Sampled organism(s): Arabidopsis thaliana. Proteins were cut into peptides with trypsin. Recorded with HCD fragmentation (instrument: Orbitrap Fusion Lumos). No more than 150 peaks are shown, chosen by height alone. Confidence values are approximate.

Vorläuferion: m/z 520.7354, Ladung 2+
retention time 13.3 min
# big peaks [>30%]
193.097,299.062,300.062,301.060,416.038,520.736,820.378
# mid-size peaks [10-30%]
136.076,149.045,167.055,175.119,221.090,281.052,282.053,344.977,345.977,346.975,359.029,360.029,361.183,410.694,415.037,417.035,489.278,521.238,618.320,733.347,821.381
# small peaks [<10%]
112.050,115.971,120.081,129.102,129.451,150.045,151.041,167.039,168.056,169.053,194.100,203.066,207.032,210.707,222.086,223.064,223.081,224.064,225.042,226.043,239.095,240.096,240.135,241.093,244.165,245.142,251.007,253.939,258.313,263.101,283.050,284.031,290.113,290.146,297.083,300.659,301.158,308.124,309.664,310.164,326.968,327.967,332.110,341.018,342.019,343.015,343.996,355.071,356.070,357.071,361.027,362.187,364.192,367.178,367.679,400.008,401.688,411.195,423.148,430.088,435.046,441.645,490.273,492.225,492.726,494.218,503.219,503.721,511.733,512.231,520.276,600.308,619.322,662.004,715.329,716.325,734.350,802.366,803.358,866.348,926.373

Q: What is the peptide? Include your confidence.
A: GYSDEKADR (prob. 99%)

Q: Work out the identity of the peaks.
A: 136.076 is imm Y, 175.119 is y1, 193.097 is a2, 194.100 is a2 iso1, 221.090 is b2, 245.142 is y4^2+, 290.113 is b3-H2O, 290.146 is y2, 300.659 is y5-H2O^2+, 301.158 is y5-H2O^2+ iso1, 308.124 is b3, 309.664 is y5^2+, 310.164 is y5^2+ iso1, 332.110 is internal SDE, 361.183 is y3, 362.187 is y3 iso1, 367.178 is y6^2+, 367.679 is y6^2+ iso1, 401.688 is y7-H2O^2+, 410.694 is y7^2+, 411.195 is y7^2+ iso1, 423.148 is b4, 489.278 is y4, 492.225 is y8^2+, 492.726 is y8^2+ iso1, 511.733 is prec-H2O^2+, 512.231 is prec-H2O^2+ iso1, 520.736 is prec^2+, 521.238 is prec^2+ iso1, 600.308 is y5-H2O, 618.320 is y5, 619.322 is y5 iso1, 716.325 is y6-NH3, 733.347 is y6, 734.350 is y6 iso1, 802.366 is y7-H2O, 803.358 is y7-NH3, 820.378 is y7, 821.381 is y7 iso1, 866.348 is b8

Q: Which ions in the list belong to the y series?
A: y1, y2, y3, y4, y5, y6, y7 and y8.

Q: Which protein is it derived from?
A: YTH domain-containing protein ECT1 (ECT1, Q3MK94), residues 186 to 194; number of other genes with the same peptide: 3.

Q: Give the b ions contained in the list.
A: b2, b3, b4 and b8.

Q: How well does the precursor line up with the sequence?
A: The mass error is -0.8 ppm, as the calculated m/z is 520.7358.